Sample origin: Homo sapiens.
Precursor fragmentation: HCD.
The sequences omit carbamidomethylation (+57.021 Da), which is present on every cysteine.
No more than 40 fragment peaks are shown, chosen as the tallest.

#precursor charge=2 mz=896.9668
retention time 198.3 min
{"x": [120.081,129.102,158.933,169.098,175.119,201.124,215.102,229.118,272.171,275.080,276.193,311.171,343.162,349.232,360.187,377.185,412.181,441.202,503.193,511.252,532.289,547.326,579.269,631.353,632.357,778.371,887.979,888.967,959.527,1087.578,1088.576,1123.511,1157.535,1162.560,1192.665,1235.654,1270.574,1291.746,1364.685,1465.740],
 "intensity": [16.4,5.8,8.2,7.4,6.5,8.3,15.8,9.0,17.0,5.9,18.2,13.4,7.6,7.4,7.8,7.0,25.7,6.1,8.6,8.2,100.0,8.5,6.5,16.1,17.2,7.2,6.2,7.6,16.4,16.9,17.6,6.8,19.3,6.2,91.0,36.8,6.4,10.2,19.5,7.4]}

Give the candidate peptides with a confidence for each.
1) VDLTEFQ[+0.9840]TNLVPYPR - good

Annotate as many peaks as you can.
175.12,y1 +R
272.17,y2 +P
532.29,y4 +PY
631.35,y5 +V
959.53,y8 +TNL
1088.58,y9 +Q[+0.9840]
1235.65,y10 +F
1364.69,y11 +E
1465.74,y12 +T
215.10,b2 +VD
1162.56,b10
201.12,internal DL-CO
229.12,internal DL
120.08,imm. F

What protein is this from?
Tubulin alpha-1A chain (TUBA1A, Q71U36), residues 250 to 264 (other genes whose proteins hold it: 7).

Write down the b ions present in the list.
b2 and b10.

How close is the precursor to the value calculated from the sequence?
Theoretical m/z 896.9594; mass error +8.2 ppm.

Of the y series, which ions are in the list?
y1, y2, y4, y5, y8, y9, y10, y11 and y12.